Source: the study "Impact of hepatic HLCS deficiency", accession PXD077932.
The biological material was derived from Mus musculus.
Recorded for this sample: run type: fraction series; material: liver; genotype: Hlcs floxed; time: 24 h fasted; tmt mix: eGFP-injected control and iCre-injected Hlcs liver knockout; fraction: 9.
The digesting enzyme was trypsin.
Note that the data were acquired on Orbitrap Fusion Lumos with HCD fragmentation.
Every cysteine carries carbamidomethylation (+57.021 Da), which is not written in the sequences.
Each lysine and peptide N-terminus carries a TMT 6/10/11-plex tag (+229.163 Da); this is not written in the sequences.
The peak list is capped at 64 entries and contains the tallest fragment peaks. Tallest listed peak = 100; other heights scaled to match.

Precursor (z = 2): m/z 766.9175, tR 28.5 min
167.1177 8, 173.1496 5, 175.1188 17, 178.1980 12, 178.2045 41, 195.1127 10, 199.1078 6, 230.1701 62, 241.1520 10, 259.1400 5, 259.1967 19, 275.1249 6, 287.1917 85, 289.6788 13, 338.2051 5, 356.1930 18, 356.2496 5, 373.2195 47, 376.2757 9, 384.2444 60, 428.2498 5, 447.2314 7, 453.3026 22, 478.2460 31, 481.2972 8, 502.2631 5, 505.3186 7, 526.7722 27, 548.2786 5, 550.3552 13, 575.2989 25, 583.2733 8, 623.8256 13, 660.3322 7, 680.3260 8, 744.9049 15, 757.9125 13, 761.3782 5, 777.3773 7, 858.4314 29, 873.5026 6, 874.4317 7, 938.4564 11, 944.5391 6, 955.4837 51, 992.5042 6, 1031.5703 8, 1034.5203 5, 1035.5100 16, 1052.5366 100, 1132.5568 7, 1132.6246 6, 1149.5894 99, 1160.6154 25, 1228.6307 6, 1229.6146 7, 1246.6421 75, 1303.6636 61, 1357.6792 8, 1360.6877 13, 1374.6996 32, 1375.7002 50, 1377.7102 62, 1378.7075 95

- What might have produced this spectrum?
  GPPPPPTASEPTR
Estimated confidence: 99%

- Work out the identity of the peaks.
  int. PP-CO = 167.1177, y1 = 175.1188, int. PP = 195.1127, int. PT = 199.1078, tag ion = 230.1701, y2-NH3 = 259.1400, a1 = 259.1967, b1 = 287.1917, y3-NH3 = 356.1930, a2 = 356.2496, y3 = 373.2195, b2 = 384.2444, a3 = 453.3026, y9^2 = 478.2460, b3 = 481.2972, y4 = 502.2631, y10^2 = 526.7722, y11^2 = 575.2989, int. PPTASE = 583.2733, y12^2 = 623.8256, y6 = 660.3322, precursor-H2O^2 = 757.9125, y7 = 761.3782, y8 = 858.4314, b7 = 873.5026, y9-NH3 = 938.4564, b8 = 944.5391, y9 = 955.4837, b9 = 1031.5703, y10-H2O = 1034.5203, y10-NH3 = 1035.5100, y10 = 1052.5366, y11-NH3 = 1132.5568, a10 = 1132.6246, y11 = 1149.5894, b10 = 1160.6154, y12-H2O = 1228.6307, y12-NH3 = 1229.6146, y12 = 1246.6421

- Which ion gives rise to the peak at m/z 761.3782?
  The ion at m/z 761.3782 is y7, corresponding to the last 7 residues (TASEPTR), charge 1+.

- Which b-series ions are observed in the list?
  b1, b2, b3, b7, b8, b9 and b10.

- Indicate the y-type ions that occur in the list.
  y1, y3, y4, y6, y7, y8, y9, y10, y11 and y12.

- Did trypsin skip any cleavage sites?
  Missed cleavages: none.